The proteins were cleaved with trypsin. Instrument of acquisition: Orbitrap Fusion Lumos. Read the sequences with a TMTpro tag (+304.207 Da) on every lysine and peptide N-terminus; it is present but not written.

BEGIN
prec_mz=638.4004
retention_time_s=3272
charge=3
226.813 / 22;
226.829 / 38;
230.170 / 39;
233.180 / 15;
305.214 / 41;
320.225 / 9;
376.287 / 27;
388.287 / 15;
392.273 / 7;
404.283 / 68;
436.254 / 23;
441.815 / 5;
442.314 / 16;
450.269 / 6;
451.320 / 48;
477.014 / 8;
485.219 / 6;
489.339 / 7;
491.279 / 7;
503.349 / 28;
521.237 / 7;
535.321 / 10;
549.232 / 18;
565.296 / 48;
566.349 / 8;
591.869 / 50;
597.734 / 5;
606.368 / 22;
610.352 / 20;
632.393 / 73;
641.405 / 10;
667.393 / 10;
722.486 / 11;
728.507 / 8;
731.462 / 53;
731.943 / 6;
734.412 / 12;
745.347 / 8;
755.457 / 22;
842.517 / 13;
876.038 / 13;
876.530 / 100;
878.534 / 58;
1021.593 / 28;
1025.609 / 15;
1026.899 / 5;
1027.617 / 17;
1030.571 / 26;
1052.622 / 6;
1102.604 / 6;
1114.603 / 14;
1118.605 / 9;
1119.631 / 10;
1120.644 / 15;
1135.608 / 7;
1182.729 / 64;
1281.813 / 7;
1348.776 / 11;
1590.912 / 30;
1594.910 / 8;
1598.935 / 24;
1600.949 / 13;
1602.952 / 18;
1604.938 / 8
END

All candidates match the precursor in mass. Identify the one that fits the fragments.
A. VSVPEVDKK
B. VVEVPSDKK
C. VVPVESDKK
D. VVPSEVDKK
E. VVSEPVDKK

Option B.

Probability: 0.99
Ion assignments: [(451.320, "y1"), (442.314, "y2^2"), (1182.729, "y5"), (591.869, "y5^2"), (1281.813, "y6"), (641.405, "y6^2"), (755.457, "y8^2"), (404.283, "b1"), (503.349, "b2"), (632.393, "b3"), (731.462, "b4"), (1030.571, "b7"), (731.943, "b8^2"), (376.287, "a1"), (305.214, "intact tag")]